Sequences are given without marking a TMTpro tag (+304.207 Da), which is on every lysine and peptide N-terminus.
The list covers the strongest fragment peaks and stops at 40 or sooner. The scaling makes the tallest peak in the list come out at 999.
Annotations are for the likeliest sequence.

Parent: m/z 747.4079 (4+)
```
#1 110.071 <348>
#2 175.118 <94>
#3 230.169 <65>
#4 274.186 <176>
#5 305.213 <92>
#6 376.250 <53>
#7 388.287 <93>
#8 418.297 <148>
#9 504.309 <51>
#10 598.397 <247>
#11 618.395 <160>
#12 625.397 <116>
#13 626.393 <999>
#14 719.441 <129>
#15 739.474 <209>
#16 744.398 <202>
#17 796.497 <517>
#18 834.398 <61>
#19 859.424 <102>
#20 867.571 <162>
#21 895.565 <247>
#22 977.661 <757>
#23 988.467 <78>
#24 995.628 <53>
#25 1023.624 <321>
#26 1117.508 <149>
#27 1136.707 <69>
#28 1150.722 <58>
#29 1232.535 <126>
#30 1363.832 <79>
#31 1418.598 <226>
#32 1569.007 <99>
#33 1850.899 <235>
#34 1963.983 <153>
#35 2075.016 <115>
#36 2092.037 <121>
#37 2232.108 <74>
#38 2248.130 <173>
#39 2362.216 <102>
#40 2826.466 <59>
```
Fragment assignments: {"175.118": "y1+", "274.186": "y2+", "744.398": "y6+", "859.424": "y7+", "988.467": "y8+", "1117.508": "y9+", "1232.535": "y10+", "1418.598": "y12+", "1850.899": "y13+", "1963.983": "y14+", "2092.037": "y15+", "2248.130": "y17+", "418.297": "b1+", "626.393": "b3+", "739.474": "b4+", "796.497": "b5+", "895.565": "b6+", "1023.624": "b7+", "1136.707": "b8+", "1569.007": "b9+", "2075.016": "y15-NH3+", "598.397": "a3+", "867.571": "a6+", "995.628": "a7+", "110.071": "imm. H", "305.213": "whole tag"}
Candidate: LAHLGVQIKGEDEEDNNLEVR
Match confidence: 99%
Not ruled out: none
Elemental formula: C116[13C]14H214N32[15N]4O43
Explained intensity: 75%
Cleavages seen: 15 of 20
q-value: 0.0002
Order taken from the database: A2-H3, G10-E11, N16-E19

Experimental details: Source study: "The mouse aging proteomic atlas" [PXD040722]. The sample originates from Mus musculus. The sample: strain: C57BL/6J; genotype: wild type; mixed in run: ages 6, 15, 24 and 30 months. The protease used was trypsin. The data come from Orbitrap Fusion Lumos.